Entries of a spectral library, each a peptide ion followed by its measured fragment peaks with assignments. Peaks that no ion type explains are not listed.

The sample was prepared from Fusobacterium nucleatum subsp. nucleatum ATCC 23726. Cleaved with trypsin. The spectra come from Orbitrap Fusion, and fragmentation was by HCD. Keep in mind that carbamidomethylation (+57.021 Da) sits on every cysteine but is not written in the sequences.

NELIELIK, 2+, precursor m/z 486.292
102.055: 22 imm(E)
129.102: 23 y1-H2O
130.086: 24 y1-NH3
147.113: 54 y1
199.181: 23 internal LI-CO
215.140: 13 internal EL-CO
216.098: 72 a2
225.125: 5 internal EL-H2O
226.083: 31 b2-H2O
227.070: 6 b2-NH3
227.176: 27 internal LI
242.189: 4 y2-H2O
243.135: 56 internal EL
244.093: 50 b2
260.198: 43 y2
338.209: 8 internal ELI-H2O
340.153: 6 b3-NH3
356.220: 100 internal ELI
373.283: 34 y3
484.314: 17 y4-H2O
502.326: 61 y4
615.410: 90 y5
728.493: 46 y6
857.537: 6 y7
Match probability: 98%